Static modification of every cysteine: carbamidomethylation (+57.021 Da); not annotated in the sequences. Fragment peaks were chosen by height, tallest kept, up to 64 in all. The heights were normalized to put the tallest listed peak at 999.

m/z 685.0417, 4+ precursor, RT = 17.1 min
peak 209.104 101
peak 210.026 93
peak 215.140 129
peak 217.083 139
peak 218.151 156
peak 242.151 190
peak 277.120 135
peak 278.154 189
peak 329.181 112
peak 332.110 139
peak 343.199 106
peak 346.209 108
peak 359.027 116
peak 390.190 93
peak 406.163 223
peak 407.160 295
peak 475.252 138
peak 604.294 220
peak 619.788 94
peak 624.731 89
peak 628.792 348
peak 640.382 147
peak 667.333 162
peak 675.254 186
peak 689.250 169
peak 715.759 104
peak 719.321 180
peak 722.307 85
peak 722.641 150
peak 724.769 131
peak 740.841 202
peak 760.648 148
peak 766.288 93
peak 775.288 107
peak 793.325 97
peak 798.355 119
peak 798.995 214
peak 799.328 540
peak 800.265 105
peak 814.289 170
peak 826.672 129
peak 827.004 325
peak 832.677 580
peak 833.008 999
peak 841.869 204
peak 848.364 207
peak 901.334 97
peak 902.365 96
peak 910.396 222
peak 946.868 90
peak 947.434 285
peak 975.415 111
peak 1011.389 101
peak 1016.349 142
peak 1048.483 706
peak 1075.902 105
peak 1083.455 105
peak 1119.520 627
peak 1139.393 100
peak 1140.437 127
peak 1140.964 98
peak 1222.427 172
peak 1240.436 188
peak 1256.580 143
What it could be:
  GAITDDSEEHSN(+0.98)SHHATVEDEEQAK | 98%
Intensity explained: 62%
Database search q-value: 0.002
Protein's organism: Gibberella zeae
Neutral mass: 2736.138 Da
Assignments: 209.104 = int HA | 215.140 = int IT | 217.083 = int TD | 218.151 = y2 | 242.151 = b3 | 329.181 = y3-NH3 | 332.110 = int TDD | 343.199 = b4 | 346.209 = y3 | 475.252 = y4 | 604.294 = y5 | 619.788 = y11-H2O(2+) | 628.792 = y11(2+) | 719.321 = y6 | 722.307 = y19(3+) | 722.641 = y19(3+) isotope | 740.841 = y13(2+) | 760.648 = y20(3+) | 798.355 = y14(2+) | 798.995 = y21(3+) | 799.328 = y21(3+) isotope | 832.677 = y22(3+) | 833.008 = y22(3+) isotope | 841.869 = y15(2+) | 848.364 = y7 | 910.396 = y16(2+) | 947.434 = y8 | 1048.483 = y9 | 1119.520 = y10 | 1256.580 = y11

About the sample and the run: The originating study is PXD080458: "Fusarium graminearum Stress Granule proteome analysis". Species: Fusarium graminearum. Sample details: extract: stress granule-enriched fraction. Enzyme: trypsin. MS instrument: Q Exactive.